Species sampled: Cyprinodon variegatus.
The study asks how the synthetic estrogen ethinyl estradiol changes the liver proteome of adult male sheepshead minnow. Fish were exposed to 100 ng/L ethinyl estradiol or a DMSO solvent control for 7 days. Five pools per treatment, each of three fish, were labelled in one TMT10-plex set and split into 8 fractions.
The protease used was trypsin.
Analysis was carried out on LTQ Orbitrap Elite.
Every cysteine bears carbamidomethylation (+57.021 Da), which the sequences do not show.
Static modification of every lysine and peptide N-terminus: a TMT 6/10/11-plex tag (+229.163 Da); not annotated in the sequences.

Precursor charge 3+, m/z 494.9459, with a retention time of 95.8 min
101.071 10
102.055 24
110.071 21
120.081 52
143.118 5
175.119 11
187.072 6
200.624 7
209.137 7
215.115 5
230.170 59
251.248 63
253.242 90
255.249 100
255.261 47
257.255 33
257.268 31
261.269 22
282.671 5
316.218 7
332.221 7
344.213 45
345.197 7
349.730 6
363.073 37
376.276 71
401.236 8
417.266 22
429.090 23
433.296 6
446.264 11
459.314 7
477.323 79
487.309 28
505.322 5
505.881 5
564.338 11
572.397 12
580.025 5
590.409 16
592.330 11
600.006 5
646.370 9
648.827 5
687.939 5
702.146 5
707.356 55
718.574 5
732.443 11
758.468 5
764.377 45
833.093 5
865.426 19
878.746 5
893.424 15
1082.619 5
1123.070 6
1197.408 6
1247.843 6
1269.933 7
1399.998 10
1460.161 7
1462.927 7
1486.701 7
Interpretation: NTFDGELTK (0.99)
PTMs: only the fixed ones
Elemental formula: C60[13C]8H109N13[15N]2O21
Calculated mass: 1481.8132 Da
Mass error: +1.8 ppm
Cleavages seen: 7 of 8
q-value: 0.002
Precursor neutral mass: 1481.816 Da
Order taken from the database: T2-F3
Peak annotations: 477.323: y2+ | 376.276: y1+ | 230.170: cleaved tag | 707.356: b4+ | 120.081: imm. F | 344.213: b1+ | 764.377: b5+ | 102.055: imm. E | 417.266: a2+ | 865.426: a6+ | 590.409: y3+ | 893.424: b6+ | 572.397: y3-H2O+ | 564.338: a3+ | 592.330: b3+ | 316.218: a1+ | 459.314: y2-H2O+ | 758.468: y5-H2O+